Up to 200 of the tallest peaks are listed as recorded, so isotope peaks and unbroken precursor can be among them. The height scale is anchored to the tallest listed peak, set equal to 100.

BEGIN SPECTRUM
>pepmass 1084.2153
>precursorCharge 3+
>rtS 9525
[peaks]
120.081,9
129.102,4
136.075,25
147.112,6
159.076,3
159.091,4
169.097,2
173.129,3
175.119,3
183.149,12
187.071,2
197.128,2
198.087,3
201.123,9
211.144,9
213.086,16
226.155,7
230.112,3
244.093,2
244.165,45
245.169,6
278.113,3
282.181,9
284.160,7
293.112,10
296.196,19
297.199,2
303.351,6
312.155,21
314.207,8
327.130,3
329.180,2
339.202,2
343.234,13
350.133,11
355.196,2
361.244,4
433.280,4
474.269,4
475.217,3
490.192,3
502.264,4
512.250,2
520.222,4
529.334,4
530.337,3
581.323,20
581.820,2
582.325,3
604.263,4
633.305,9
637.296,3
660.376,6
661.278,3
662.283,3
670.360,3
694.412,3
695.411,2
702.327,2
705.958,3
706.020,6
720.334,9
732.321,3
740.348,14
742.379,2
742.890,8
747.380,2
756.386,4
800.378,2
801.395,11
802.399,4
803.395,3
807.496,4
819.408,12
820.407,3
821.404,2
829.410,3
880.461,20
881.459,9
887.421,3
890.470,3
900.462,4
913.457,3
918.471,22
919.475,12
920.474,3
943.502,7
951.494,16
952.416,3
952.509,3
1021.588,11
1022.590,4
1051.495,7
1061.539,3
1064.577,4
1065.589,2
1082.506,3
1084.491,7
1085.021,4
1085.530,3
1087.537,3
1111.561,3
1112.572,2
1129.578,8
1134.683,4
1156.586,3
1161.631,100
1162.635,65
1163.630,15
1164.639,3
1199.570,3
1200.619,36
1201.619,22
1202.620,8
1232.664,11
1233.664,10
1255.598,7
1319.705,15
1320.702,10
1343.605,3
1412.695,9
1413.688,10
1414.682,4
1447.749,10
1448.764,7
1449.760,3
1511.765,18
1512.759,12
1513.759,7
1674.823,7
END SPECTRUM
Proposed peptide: LSLFPFHTWAPDVYEGASAPLAGYMSVVPK
ID confidence: 0.99
PTMs: none
Error: +1.0 ppm
Share of listed intensity explained: 75%
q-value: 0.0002
Neutral mass: 3249.624 Da
Order not fixed by the main ion series: L1-S2, F4-T8, P11-D12, G16-A17, G23-Y24, S26-V27
Ions assigned: 120.08 is F immonium | 129.10 is y_1-H2O | 136.08 is Y immonium | 147.11 is y_1 | 159.08 is int(AS) | 159.09 is W immonium | 169.10 is int(AP) | 173.13 is a_2 | 183.15 is int(PL-CO) | 187.07 is int(EG) | 197.13 is int(VP) | 201.12 is b_2 | 211.14 is int(PL) | 213.09 is int(PD) | 226.16 is y_2-H2O | 230.11 is int(ASA) | 244.17 is y_2 | 245.17 is y_2 isotope | 282.18 is int(APL) | 293.11 is int(YE) | 296.20 is b_3-H2O | 297.20 is b_3-H2O isotope | 312.16 is int(PDV) | 314.21 is b_3 | 339.20 is int(PLAG) | 343.23 is y_3 | 350.13 is int(YEG) | 475.22 is int(PDVY) | 502.26 is int(PLAGY) | 529.33 is y_5 | 581.32 is y_11++ | 581.82 is y_11++ isotope | 582.33 is y_11++ 2nd isotope | 604.26 is int(PDVYE) | 633.31 is int(PLAGYM) | 660.38 is y_6 | 661.28 is int(PDVYEG) | 740.35 is int(PFHTWA) | 747.38 is b_13-H2O++ | 756.39 is b_13++ | 880.46 is y_8 | 881.46 is y_8 isotope | 943.50 is b_8 | 951.49 is y_9 | 1064.58 is y_10 | 1065.59 is y_10 isotope | 1111.56 is b_9-H2O | 1112.57 is b_9-H2O isotope | 1129.58 is b_9 | 1161.63 is y_11 | 1162.64 is y_11 isotope | 1163.63 is y_11 2nd isotope | 1164.64 is y_11 3rd isotope | 1200.62 is b_10 | 1201.62 is b_10 isotope | 1202.62 is b_10 2nd isotope | 1232.66 is y_12 | 1233.66 is y_12 isotope | 1319.71 is y_13 | 1320.70 is y_13 isotope | 1412.70 is b_12 | 1413.69 is b_12 isotope | 1414.68 is b_12 2nd isotope | 1447.75 is y_15 | 1448.76 is y_15 isotope | 1449.76 is y_15 2nd isotope | 1511.77 is b_13 | 1512.76 is b_13 isotope | 1513.76 is b_13 2nd isotope | 1674.82 is b_14

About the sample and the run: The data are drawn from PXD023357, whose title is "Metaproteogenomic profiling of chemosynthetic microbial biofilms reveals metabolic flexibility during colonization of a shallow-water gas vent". Proteins extracted in Laemmli buffer with DTT, sonication, 95 °C, then urea; SDS-PAGE in-gel tryptic digest; label-free nanoLC-MS/MS on C18 with Q Exactive HF, data-dependent top-20 HCD; X!Tandem search against metagenomes. Sample conditions: organism: microbial mat metagenome (Epsilon- and Gammaproteobacteria); material: filamentous microbial biofilm; setting: shallow-water marine gas vent, about 3 m depth; extract: total protein, Laemmli buffer and urea, in-gel trypsin digest; method: label-free nanoLC-MS/MS, C18, Q Exactive HF, data-dependent acquisition. The proteins had been digested by trypsin.